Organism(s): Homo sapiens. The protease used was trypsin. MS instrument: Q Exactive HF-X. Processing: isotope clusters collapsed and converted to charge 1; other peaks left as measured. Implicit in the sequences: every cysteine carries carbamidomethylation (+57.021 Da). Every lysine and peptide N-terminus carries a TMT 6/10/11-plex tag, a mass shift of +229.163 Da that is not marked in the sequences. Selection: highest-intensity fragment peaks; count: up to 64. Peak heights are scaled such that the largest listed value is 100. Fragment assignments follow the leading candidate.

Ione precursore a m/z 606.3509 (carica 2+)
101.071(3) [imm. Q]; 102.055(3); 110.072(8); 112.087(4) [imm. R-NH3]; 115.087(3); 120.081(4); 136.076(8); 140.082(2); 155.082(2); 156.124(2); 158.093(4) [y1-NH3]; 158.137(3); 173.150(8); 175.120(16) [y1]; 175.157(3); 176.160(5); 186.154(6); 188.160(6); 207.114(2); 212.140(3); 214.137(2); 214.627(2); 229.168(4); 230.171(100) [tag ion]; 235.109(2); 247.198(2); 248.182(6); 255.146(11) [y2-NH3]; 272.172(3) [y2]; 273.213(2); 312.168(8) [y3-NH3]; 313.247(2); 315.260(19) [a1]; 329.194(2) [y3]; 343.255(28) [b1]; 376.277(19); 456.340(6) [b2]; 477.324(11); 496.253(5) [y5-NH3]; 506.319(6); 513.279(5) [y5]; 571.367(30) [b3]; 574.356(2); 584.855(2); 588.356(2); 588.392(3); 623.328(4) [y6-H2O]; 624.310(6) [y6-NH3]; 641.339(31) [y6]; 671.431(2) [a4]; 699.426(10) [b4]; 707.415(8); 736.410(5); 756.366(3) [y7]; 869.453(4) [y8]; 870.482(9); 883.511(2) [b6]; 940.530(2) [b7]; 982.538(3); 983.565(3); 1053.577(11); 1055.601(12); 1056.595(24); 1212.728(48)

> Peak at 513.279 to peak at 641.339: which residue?
The interval measures 128.060 and matches glutamine (Q), residue mass 128.059.

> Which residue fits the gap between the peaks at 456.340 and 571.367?
The observed gap, 115.027, agrees with the residue mass of aspartate (D), 115.027.

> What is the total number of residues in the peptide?
Peptide length = 9 residues.

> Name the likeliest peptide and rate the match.
LLDQPSGPR
Confidence: very strong
Runners-up: nothing close